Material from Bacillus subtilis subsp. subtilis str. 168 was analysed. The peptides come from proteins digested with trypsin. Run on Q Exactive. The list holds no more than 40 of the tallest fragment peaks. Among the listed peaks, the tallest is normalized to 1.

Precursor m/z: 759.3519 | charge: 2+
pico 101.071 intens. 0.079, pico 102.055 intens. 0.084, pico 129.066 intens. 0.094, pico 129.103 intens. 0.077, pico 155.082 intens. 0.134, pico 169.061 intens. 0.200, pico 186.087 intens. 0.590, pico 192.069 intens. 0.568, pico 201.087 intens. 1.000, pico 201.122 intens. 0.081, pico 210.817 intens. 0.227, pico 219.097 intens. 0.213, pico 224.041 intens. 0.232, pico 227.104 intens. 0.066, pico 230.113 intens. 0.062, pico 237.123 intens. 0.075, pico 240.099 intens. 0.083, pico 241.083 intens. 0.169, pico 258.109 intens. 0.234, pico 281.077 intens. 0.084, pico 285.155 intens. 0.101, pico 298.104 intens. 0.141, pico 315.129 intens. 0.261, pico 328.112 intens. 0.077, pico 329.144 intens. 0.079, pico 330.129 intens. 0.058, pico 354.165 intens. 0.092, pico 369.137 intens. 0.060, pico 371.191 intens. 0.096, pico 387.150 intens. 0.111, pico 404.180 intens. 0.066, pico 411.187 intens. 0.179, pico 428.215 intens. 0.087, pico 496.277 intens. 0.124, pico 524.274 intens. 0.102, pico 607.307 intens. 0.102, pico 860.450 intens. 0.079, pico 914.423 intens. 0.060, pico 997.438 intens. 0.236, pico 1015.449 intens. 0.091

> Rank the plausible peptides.
QELGIEDETVGQEA [firm]

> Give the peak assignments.
101.071 a1
102.055 E immonium
186.087 internal GQ
201.087 y2-H2O
201.122 internal TV
219.097 y2
230.113 a2
240.099 b2-H2O
241.083 b2-NH3
258.109 b2
285.155 internal VGQ
315.129 internal GQE
329.144 y3-H2O
330.129 y3-NH3
354.165 b3-NH3
371.191 b3
387.150 y4-NH3
404.180 y4
411.187 b4-NH3
428.215 b4
524.274 b5-NH3
914.423 b8
997.438 b9-H2O
1015.449 b9

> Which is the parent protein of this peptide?
Vegetative protein 296 (sufC, P80866), residues 248 to 261.